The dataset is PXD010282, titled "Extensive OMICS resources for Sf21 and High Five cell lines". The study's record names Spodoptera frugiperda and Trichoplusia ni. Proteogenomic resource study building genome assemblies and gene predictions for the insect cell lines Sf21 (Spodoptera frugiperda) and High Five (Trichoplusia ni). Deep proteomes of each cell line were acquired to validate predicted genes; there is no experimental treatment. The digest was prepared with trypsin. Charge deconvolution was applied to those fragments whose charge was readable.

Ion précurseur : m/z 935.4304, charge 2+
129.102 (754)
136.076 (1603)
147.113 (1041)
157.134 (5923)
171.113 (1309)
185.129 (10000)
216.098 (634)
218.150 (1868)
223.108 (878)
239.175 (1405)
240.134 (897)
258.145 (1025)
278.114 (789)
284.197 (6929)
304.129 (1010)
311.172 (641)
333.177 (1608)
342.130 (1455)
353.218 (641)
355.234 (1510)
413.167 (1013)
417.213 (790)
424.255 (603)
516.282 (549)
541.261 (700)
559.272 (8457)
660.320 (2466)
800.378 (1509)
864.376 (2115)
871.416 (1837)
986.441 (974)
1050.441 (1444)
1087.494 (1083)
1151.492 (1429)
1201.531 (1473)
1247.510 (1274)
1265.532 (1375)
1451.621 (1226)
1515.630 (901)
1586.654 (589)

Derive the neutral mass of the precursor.
Using (m/z − 1.00728) × 2, the mass is 1868.846 Da.

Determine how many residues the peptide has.
Number of residues: 18.

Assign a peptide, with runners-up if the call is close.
{"AIVASYNTDAGM[+15.9949]TPEDAK": 0.99}

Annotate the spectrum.
b2 = 185.129; y5 = 559.272; b3 = 284.197; a2 = 157.134; y6 = 660.320; y8 = 864.376; y2 = 218.150; y9-CH4SO = 871.416; y3 = 333.177; imm(Y) = 136.076; b4 = 355.234; y8-CH4SO = 800.378; y12-CH4SO = 1201.531; PED internal = 342.130; y10 = 1050.441; y11 = 1151.492; y12 = 1265.532; VA internal = 171.113; y12-H2O = 1247.510; y14-CH4SO = 1451.621; y11-CH4SO = 1087.494; y1 = 147.113; VAS internal = 258.145; PEDA internal = 413.167; y10-CH4SO = 986.441; y14 = 1515.630; VAS-H2O internal = 240.134; YN internal = 278.114; y1-H2O = 129.102; y5-H2O = 541.261; NT internal = 216.098; b5-H2O = 424.255; y15 = 1586.654

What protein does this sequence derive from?
Myosin-VIIa isoform X1 (LOC118273718, A0A9R0ENE9, Spodoptera frugiperda), residues 2033 to 2050; number of other genes with the same peptide: 1.

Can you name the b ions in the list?
b2, b3 and b4.